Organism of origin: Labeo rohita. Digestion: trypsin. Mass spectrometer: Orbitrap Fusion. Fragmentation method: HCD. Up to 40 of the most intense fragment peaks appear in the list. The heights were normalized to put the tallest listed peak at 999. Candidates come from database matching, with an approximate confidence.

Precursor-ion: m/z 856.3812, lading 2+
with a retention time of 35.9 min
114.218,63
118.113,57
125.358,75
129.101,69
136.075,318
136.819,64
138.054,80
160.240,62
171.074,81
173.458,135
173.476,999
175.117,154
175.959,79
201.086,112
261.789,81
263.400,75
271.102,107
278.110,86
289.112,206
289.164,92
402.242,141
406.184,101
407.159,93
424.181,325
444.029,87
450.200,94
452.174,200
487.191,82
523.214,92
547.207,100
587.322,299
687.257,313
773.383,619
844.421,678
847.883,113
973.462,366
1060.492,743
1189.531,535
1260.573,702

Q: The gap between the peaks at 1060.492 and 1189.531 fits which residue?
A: The distance between the peaks is 129.039, which fits the residue mass of glutamate (E), 129.043.

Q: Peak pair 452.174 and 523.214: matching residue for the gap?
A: The step is 71.040; alanine (A) has residue mass 71.037 and matches it.

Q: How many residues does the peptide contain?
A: 18 amino acid residues.

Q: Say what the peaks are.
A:
175.12	y1
402.24	y3
587.32	y6
773.38	y8
844.42	y9
973.46	y10
1060.49	y11
1189.53	y12
1260.57	y13
289.11	b4
452.17	b5
523.21	b6
271.10	b4-H2O
424.18	a5
201.09	AE internal
278.11	GGY internal
136.08	Imm-Y

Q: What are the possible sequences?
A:
* SSGGYAESEAGEGGAINR (prob. 0.99)